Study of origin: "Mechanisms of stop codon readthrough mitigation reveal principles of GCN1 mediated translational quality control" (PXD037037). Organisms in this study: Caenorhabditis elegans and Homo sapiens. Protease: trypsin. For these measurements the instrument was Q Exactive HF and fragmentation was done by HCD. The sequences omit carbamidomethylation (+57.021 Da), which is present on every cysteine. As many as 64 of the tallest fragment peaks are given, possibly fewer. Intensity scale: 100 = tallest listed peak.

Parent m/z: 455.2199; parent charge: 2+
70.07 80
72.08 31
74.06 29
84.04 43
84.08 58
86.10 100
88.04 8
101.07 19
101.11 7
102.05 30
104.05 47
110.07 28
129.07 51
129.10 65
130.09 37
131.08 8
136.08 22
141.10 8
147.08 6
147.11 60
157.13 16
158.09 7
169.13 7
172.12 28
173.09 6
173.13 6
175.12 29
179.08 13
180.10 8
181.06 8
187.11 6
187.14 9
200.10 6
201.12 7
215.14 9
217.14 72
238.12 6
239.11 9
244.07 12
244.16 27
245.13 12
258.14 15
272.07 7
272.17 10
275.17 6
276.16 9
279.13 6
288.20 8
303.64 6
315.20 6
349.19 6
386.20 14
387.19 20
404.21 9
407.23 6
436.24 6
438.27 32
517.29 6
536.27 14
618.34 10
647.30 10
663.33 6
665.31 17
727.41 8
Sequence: MLESSSQK [0.98]
Chemical formula: C36H64N10O15S
Calculated mass: 908.4273 Da
Share of listed intensity explained: 48%
Bond coverage: 4 of 7
Protein: ER membrane protein complex subunit 4 (EMC4, Q5J8M3)
Species: Homo sapiens
Peak labels: 84.04 [E-H2O immonium], 84.08 [K-NH3 immonium], 86.10 [L/I immonium], 101.07 [Q immonium], 101.11 [K immonium], 102.05 [E immonium], 104.05 [M immonium], 129.10 [y1-H2O], 130.09 [y1-NH3], 147.11 [y1], 217.14 [a2], 245.13 [b2], 258.14 [y2-NH3], 275.17 [y2], 536.27 [y5], 647.30 [y6-H2O], 665.31 [y6]